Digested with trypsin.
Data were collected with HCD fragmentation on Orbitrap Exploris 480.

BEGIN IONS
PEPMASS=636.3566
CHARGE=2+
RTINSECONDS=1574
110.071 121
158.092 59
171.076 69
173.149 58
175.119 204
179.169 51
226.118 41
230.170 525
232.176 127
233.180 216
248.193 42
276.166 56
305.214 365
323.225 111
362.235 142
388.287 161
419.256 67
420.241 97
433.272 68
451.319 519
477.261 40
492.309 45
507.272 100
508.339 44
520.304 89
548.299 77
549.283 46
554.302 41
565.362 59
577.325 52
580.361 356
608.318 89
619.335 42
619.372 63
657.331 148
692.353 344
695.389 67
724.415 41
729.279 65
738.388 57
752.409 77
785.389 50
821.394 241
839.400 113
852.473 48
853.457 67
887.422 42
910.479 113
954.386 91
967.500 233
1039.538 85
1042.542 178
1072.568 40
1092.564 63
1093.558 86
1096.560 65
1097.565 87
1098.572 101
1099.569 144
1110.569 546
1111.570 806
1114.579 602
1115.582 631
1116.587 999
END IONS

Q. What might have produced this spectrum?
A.
1) (tmtpro)-GGTGDEK(tmtpro)	99%

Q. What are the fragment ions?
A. 451.319 y1, 305.214 whole tag, 580.361 y2, 692.353 b5, 821.394 b6, 362.235 b1, 910.479 y6, 520.304 b3, 752.409 y4, 853.457 y5, 695.389 y3, 419.256 b2, 577.325 b4, 492.309 a3

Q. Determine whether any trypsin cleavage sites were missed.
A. Missed sites: 0.

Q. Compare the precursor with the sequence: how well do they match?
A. The theoretical value, m/z 636.3580, yields a relative error of -2.2 ppm.

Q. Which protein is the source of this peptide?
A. Aminoacyl tRNA synthase complex-interacting multifunctional protein 1 (AIMP1, Q12904), residues 115 to 121.

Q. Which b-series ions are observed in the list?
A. b1, b2, b3, b4, b5 and b6.